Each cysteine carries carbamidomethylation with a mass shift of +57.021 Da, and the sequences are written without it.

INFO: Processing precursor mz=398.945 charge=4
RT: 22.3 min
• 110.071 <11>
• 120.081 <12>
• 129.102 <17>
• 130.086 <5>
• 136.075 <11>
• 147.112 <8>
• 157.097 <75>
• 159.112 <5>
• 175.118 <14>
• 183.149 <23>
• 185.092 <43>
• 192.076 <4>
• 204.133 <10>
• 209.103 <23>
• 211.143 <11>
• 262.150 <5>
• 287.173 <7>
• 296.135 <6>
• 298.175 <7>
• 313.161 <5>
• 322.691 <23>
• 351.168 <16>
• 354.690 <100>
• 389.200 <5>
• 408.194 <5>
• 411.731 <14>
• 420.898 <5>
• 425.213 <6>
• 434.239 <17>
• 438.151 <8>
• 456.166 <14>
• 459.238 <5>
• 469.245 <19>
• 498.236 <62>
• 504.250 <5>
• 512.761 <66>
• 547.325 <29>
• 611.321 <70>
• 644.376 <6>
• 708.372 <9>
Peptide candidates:
  AHSCLSDRLQYSR (high)
Calculated monoisotopic mass: 1591.7525 Da
Matched intensity: 26%
Bonds covered: 9 of 12
Species: Homo sapiens
Peak annotations: {"imm(H)": 110.071, "imm(Y)": 136.075, "y(1)": 175.118, "b(2)": 209.103, "y(2)": 262.150, "b(3)": 296.135, "y(6)^2+": 411.731, "y(3)": 425.213, "b(4)-H2O": 438.151, "b(4)": 456.166, "y(7)^2+": 469.245, "y(8)-NH3^2+": 504.250, "y(8)^2+": 512.761}

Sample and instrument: The sample originates from Homo sapiens. Conditions of this sample: material: ejaculated spermatozoa. enzyme=trypsin. The fragments were produced by HCD.